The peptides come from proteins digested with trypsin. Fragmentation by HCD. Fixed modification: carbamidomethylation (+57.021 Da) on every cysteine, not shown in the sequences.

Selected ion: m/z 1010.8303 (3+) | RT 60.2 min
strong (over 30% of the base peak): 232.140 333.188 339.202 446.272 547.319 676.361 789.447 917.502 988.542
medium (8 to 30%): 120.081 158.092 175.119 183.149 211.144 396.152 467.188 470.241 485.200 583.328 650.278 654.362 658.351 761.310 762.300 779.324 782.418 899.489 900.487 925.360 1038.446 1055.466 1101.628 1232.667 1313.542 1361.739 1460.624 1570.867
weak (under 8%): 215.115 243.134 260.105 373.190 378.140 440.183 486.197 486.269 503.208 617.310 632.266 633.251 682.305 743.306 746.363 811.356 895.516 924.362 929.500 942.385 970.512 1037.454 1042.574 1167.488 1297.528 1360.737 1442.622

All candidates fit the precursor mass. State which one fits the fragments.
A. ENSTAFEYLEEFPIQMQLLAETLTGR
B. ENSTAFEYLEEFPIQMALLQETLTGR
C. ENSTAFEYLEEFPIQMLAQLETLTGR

Answer C: ENSTAFEYLEEFPIQMLAQLETLTGR. How many b and y ions match? 17 for A, 18 for B and 20 for C.

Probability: 0.99
Ion assignments: immonium F 120.08; y1-NH3 158.09; y1 175.12; int. PI-CO 183.15; int. PI 211.14; y2-NH3 215.12; y2 232.14; int. LE 243.13; int. QM 260.11; y3 333.19; int. PIQ 339.20; int. IQM 373.19; int. FEY 440.18; y4 446.27; int. PIQM 470.24; b5-H2O 485.20; int. FPIQ 486.27; b5 503.21; y5 547.32; int. PIQML 583.33; b6-H2O 632.27; b6-NH3 633.25; b6 650.28; int. PIQMLA 654.36; y6-H2O 658.35; y6 676.36; b7-H2O 761.31; b7-NH3 762.30; b7 779.32; y7 789.45; y8-H2O 899.49; y8 917.50; b8-NH3 925.36; b8 942.39; y9 988.54; b9-H2O 1037.45; b9-NH3 1038.45; b9 1055.47; y10 1101.63; b10-NH3 1167.49; y11 1232.67; b11 1313.54; y12 1360.74; y12 M+1 1361.74; b12-H2O 1442.62; b12 1460.62; y14 1570.87